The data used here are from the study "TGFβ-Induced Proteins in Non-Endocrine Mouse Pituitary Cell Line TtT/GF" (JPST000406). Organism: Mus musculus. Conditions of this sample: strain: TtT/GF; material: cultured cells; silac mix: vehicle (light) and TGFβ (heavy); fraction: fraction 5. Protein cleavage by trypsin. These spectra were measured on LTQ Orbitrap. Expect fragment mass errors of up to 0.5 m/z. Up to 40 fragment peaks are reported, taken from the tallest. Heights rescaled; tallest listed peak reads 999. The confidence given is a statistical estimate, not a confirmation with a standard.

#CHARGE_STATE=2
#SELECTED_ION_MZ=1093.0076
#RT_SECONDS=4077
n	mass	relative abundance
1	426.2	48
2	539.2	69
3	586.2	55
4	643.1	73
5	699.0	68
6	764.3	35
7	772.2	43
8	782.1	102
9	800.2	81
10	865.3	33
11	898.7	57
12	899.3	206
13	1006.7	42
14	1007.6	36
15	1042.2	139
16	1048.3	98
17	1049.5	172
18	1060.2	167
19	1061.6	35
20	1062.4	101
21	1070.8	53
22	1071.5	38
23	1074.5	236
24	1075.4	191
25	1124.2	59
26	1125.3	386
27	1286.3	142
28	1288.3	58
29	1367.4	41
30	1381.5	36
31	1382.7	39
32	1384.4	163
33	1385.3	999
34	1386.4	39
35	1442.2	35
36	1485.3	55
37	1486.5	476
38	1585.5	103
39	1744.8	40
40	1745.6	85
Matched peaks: y3 = 426.2, y4 = 586.2, b7 = 699.0, a8 = 772.2, b8-H2O = 782.1, b8 = 800.2, y7 = 899.3, b10-H2O = 1042.2, y18-H2O++ = 1048.3, b10 = 1060.2, y9 = 1125.3, b12 = 1286.3, y10 = 1288.3, y11-H2O = 1367.4, y11 = 1385.3, y11 iso1 = 1386.4, y12 = 1486.5, y13 = 1585.5, y14 = 1745.6
Rank 1: APASLC(cam)VTPYPEPSEC(cam)SWK(+6) (99%)
Modifications: carbamidomethylation on C6, carbamidomethylation on C16 and a heavy SILAC label on K19
Formula: C90[13C]6H143N23O31S2
Calculated mass: 2183.9963 Da
Cleavages seen: 9 of 18
Taxon: Mus musculus
Observed mass: 2184.001 Da